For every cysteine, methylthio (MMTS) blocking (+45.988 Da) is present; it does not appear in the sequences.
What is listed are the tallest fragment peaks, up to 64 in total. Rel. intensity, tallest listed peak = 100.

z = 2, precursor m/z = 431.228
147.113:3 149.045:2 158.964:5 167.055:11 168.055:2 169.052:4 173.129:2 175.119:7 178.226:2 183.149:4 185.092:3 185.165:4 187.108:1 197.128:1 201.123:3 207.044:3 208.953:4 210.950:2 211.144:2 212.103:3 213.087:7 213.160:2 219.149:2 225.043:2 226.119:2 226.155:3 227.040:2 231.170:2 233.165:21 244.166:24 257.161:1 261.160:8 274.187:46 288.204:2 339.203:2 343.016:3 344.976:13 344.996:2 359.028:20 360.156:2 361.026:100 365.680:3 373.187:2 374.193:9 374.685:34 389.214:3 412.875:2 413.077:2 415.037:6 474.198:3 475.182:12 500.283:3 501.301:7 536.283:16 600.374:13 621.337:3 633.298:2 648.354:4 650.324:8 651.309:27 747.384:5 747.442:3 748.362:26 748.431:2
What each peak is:
* 175.119 = y1
* 274.187 = y2
* 389.214 = y3
* 536.283 = y4
* 651.309 = y5
* 748.362 = y6
* 374.685 = y6++
* 211.144 = b2
* 257.161 = y2-NH3
* 633.298 = y5-H2O
* 365.680 = y6-H2O++
* 183.149 = a2
* 360.156 = int. PN[Deamidated]F
* 475.182 = int. PN[Deamidated]FD
Match: IPN[Deamidated]FDVR
Match confidence: firm
Close rivals: none found
PTMs: deamidation on N3; Calculated monoisotopic mass: 860.4392 Da; Explained intensity: 35%; Bonds covered: 6 of 6; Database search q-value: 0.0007; Protein's organism: Mus musculus

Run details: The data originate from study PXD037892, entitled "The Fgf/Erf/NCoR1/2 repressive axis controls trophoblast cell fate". In terms of species, the sample is from Mus musculus. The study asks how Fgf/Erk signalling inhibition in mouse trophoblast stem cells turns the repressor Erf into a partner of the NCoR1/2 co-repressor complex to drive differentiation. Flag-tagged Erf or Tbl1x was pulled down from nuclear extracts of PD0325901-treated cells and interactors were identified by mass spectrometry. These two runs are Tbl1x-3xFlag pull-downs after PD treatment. The sample: strain: TSGFP trophoblast stem cell line; material: trophoblast stem cells; genotype: Tbl1x-3xFlag overexpression; treatment: PD0325901; dose: 3 µM; extract: anti-FLAG co-immunoprecipitation of nuclear extract, on-bead digest; method: Orbitrap Fusion Lumos. Protease for the digest: trypsin. Frag. method: HCD.